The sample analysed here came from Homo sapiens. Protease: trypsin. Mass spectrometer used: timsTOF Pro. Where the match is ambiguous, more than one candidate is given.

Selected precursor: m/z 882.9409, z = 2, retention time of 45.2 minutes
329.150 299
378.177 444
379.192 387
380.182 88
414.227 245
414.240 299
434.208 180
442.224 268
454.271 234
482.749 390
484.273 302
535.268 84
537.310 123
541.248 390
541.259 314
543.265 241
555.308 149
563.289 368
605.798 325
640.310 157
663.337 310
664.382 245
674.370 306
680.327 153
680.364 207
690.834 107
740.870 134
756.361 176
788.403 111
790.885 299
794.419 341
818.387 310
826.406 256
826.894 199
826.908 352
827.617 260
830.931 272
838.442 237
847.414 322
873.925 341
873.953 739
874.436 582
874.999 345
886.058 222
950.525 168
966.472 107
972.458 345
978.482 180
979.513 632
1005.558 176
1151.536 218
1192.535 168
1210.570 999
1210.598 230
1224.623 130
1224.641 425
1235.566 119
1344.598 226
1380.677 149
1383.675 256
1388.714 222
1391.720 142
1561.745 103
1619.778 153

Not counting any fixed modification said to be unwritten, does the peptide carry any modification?
Yes, the peptide carries propionamide on C14.

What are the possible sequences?
IAAEGIHTGQFVYC[+71.0371]GK, secure

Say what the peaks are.
378.18 y3 | 541.25 y4 | 640.31 y5 | 972.46 y8 | 1210.57 y10 | 605.80 y10++ | 1380.68 y12 | 690.83 y12++ | 790.89 y14++ | 826.41 y15++ | 442.22 b5 | 555.31 b6 | 978.48 b10 | 563.29 b11++ | 1224.64 b12 | 1561.75 b14 | 1192.54 y10-H2O | 537.31 b6-H2O | 674.37 b7-H2O | 873.93 p-H2O++ | 874.44 p-NH3++ | 826.91 y15++ M+1